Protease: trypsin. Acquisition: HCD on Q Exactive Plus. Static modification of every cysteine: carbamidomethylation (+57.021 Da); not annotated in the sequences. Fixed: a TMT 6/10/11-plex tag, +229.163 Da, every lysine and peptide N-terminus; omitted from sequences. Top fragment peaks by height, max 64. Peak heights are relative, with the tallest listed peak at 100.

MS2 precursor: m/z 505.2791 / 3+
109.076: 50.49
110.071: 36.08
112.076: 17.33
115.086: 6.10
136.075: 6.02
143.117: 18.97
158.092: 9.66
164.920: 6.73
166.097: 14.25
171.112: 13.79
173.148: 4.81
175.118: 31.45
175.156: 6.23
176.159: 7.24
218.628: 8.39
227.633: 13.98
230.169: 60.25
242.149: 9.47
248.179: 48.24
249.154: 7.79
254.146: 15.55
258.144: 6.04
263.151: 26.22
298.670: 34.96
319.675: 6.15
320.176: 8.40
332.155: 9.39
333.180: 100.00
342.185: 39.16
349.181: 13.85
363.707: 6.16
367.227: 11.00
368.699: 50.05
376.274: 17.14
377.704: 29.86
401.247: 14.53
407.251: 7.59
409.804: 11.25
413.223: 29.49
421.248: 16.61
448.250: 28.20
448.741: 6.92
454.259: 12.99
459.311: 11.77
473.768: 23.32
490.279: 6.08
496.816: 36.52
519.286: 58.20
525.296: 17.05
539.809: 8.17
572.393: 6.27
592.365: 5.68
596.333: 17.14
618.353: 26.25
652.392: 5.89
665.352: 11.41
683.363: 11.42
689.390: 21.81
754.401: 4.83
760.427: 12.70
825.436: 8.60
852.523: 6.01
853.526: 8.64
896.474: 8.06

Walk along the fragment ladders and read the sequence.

With m/z 505.2791 and charge 3+, the precursor has a neutral mass of 1512.815 Da.

y series read C-terminus first; origin at water plus a proton (19.018):
y1 175.118: +156.100 = R
y3 349.181: +174.063 = possibly S + S
y4 448.250: +99.069 = V
y5 519.286: +71.036 = A
y6 618.353: +99.067 = V
y7 689.390: +71.037 = A
y8 760.427: +71.037 = A
How far from the last y ion to MH+? 753.40 = a gap, not read here

Stepping through the b ions from the N-terminus, beginning from a proton (1.007):
b1 367.227: +366.220 = H with the terminal +229.16
b2 454.259: +87.032 = S
b3 525.296: +71.037 = A
b4 596.333: +71.037 = A
b5 683.363: +87.030 = S
b6 754.401: +71.038 = A
b7 825.436: +71.035 = A
b8 896.474: +71.038 = A

Combined: HSAASAAAVAV[174.063 Da]R. These steps give only the mass of each gap.

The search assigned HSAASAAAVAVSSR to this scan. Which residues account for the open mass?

Gap 174.063 -> SS (174.064)
The whole peptide comes to 1512.821 Da, against 1512.815 measured.

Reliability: 0.99
Assigned peaks:
* 110.071 = immonium H
* 143.117 = internal AV-CO
* 158.092 = y1-NH3
* 171.112 = internal AV
* 175.118 = y1
* 218.628 = b2-H2O++
* 227.633 = b2++
* 230.169 = intact tag
* 242.149 = internal AAV
* 254.146 = b3-H2O++
* 258.144 = internal AVS
* 263.151 = b3++
* 298.670 = b4++
* 332.155 = y3-NH3
* 333.180 = b5-H2O++
* 342.185 = b5++
* 349.181 = y3
* 367.227 = b1
* 368.699 = b6-H2O++
* 377.704 = b6++
* 413.223 = b7++
* 448.250 = y4
* 448.741 = b8++
* 454.259 = b2
* 519.286 = y5
* 525.296 = b3
* 596.333 = b4
* 618.353 = y6
* 665.352 = b5-H2O
* 683.363 = b5
* 689.390 = y7
* 754.401 = b6
* 760.427 = y8
* 825.436 = b7
* 896.474 = b8